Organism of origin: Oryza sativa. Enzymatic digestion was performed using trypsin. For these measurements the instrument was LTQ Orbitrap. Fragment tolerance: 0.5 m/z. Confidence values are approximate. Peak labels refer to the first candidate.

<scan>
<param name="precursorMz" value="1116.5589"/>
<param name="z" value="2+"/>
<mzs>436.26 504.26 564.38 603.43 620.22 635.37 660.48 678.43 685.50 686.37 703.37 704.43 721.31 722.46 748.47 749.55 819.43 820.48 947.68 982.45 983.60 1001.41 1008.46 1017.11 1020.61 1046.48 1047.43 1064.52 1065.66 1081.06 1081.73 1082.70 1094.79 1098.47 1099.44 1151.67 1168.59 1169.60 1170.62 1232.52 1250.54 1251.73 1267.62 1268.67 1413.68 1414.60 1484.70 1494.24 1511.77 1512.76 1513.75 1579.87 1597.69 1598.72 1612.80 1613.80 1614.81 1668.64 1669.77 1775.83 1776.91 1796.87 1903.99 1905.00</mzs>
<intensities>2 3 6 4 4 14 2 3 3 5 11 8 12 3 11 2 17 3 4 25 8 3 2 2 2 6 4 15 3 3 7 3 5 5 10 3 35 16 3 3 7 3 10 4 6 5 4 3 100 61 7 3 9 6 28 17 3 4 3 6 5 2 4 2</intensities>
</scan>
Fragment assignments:
436.26	y3
564.38	y4
620.22	b5
635.37	y5
703.37	b6-H2O
721.31	b6
722.46	b6 13C
748.47	y6
749.55	y6 13C
819.43	y7
820.48	y7 13C
982.45	y8
983.60	y8 13C
1017.11	y17++
1046.48	b9-H2O
1064.52	b9
1065.66	b9 13C
1081.06	y18++
1168.59	y10
1169.60	y10 13C
1232.52	b11-H2O
1267.62	y11
1268.67	y11 13C
1413.68	b12
1484.70	b13
1511.77	y13
1512.76	y13 13C
1579.87	b14-H2O
1597.69	b14
1598.72	b14 13C
1612.80	y14
1613.80	y14 13C
1775.83	y15
1776.91	y15 13C
1796.87	b16
1903.99	y16
1905.00	y16 13C
Match: AKEQYTPFVSVYALAQC[Carbamidomethyl]TR, probability 99%
Monoisotopic mass: 2231.1045 Da
Intensity explained: 81%
Precursor neutral mass: 2231.103 Da
Order not fixed by the main ion series: P7-F8, S10-V11, C17-R19